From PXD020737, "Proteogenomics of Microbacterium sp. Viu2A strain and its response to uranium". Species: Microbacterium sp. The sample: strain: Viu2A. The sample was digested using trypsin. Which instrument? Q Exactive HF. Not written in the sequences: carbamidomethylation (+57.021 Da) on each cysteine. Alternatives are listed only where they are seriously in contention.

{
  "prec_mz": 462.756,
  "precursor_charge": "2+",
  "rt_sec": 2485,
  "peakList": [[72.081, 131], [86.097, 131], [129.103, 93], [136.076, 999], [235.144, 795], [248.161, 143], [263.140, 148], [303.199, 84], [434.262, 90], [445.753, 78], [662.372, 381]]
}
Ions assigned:
m/z 248.16: y2 +TK
m/z 434.26: y4 +SV
m/z 662.37: y6 +ID
m/z 263.14: b2 +YV
m/z 129.10: y1-H2O
m/z 235.14: a2
m/z 72.08: immonium V
m/z 86.10: immonium L/I
m/z 136.08: immonium Y
Best hit: YVIDSVTK
Certainty: highly likely, 90%
Modified residues: none
Formula: C42H69N9O14
Calculated mass: 923.4964 Da
Explained intensity: 95%
Cleavages seen: 3 of 7
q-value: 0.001
Precursor neutral mass: 923.497 Da